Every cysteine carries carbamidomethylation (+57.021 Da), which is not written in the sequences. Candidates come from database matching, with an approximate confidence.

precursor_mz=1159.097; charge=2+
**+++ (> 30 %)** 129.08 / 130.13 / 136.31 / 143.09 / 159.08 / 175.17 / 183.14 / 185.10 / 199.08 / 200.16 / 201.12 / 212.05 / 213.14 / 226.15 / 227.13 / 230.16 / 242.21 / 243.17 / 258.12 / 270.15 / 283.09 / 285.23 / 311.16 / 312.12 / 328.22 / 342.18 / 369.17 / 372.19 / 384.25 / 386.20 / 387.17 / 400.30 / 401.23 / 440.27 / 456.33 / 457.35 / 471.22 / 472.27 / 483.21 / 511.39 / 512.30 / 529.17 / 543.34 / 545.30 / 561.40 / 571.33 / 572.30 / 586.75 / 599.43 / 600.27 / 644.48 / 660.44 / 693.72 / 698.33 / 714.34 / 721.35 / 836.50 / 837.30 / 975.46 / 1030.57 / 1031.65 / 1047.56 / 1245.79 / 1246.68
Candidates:
- AQWAAAVDCVGGATLADVLSTLK [probable, 90%]
Formula: C101H165N27O33S | Matched intensity: 18% | Protein match: Alcohol dehydrogenase (MSMEG_2079, A0QU52) | Location: 215-237 | Protein's organism: Mycolicibacterium smegmatis | Observed mass: 2316.179 Da | Stretches of unproven order: A1-Q2, D8-V10, G11-D17, L19-K23
Fragment ions:
200.16 → b2
159.08 → imm(W)
561.40 → y5
457.35 → b4
599.43 → b6
386.20 → b3
440.27 → b4-NH3
660.44 → y6
1245.79 → y13
698.33 → b7

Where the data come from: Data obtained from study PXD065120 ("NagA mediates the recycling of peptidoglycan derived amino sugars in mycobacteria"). Species: Mycolicibacterium smegmatis. Conditions of this sample: material: whole cells; medium: Middlebrook 7H9; time: mid-exponential phase (OD600 0.8); genotype: wild type. Protease: trypsin. The data come from Orbitrap Fusion. Expect fragment mass errors of up to 0.5 m/z.